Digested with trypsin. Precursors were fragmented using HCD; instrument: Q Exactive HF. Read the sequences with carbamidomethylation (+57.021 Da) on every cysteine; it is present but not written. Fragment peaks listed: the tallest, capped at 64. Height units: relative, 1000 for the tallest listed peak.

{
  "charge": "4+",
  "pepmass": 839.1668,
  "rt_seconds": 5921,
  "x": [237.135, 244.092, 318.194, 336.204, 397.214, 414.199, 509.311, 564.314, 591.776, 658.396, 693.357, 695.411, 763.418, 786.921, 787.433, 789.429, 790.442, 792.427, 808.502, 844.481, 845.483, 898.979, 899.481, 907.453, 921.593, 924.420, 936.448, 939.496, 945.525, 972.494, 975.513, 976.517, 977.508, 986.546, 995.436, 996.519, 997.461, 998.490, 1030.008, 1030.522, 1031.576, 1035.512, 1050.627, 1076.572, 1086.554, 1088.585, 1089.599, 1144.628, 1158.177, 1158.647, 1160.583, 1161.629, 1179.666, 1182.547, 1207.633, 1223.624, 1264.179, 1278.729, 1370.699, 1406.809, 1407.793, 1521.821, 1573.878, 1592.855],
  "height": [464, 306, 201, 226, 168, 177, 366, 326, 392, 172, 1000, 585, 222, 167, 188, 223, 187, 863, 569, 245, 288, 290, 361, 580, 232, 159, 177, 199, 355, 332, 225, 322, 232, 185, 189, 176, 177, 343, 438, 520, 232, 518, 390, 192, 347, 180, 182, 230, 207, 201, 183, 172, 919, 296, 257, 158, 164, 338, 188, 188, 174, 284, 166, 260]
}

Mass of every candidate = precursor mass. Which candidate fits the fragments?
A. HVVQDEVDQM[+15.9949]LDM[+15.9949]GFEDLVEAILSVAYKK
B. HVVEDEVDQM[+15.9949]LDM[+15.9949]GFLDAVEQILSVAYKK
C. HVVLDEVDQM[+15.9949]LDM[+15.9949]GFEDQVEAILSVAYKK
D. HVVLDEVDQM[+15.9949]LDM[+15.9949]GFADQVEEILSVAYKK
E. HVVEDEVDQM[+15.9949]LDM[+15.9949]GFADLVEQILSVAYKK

It's D: HVVLDEVDQM[+15.9949]LDM[+15.9949]GFADQVEEILSVAYKK.

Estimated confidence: secure
Fragment matches:
b2	237.135
int(DQ)	244.092
b3-18	318.194
b3	336.204
int(ADQV)	414.199
y4	509.311
b5	564.314
b10^2	591.776
b6	693.357
y6	695.411
b7	792.427
y7	808.502
y16^2	898.979
y16^2 iso1	899.481
b8	907.453
y17^2	972.494
y18^2	1030.008
b9	1035.512
y9	1050.627
y19^2	1086.554
y10	1179.666
b10	1182.547
y11	1278.729
y13	1521.821
y14	1592.855